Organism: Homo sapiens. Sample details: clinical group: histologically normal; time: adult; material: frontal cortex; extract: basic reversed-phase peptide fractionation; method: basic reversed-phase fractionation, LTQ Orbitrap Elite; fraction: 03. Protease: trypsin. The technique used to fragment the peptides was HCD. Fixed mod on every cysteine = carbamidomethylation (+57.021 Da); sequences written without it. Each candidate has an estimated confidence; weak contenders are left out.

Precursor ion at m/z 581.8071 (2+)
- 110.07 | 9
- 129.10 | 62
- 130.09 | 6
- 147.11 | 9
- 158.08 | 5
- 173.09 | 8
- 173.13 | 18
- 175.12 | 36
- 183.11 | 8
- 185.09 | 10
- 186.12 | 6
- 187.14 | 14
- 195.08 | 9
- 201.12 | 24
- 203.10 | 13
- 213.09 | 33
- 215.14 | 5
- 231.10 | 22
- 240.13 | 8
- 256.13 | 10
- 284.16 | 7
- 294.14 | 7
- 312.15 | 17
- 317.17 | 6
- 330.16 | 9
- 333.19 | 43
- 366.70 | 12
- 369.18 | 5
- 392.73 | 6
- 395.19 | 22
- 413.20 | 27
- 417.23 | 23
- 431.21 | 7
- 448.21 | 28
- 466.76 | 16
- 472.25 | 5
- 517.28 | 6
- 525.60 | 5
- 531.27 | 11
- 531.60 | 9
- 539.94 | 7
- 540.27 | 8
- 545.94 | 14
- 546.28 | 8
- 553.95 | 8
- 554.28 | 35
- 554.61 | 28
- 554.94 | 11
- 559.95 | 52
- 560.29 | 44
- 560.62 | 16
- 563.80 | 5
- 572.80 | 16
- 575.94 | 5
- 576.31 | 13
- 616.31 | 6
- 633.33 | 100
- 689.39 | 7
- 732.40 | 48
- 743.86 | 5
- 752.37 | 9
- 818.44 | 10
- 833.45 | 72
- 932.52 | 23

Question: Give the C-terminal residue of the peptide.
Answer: R (arginine).

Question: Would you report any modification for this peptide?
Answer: No modifications to list.

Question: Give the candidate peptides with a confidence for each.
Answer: ETVTVGKDGTR (prob. 99%)

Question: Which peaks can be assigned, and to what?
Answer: 175.12 y1, 333.19 y3, 448.21 y4, 576.31 y5, 633.33 y6, 317.17 y6 2+, 732.40 y7, 366.70 y7 2+, 833.45 y8, 417.23 y8 2+, 932.52 y9, 466.76 y9 2+, 517.28 y10 2+, 231.10 b2, 330.16 b3, 431.21 b4, 616.31 y6-NH3, 213.09 b2-H2O, 312.15 b3-H2O, 413.20 b4-H2O, 203.10 a2, 572.80 precursor-H2O 2+, 173.13 internal-TV-CO, 183.11 internal-TV-H2O, 186.12 internal-GK, 201.12 internal-TV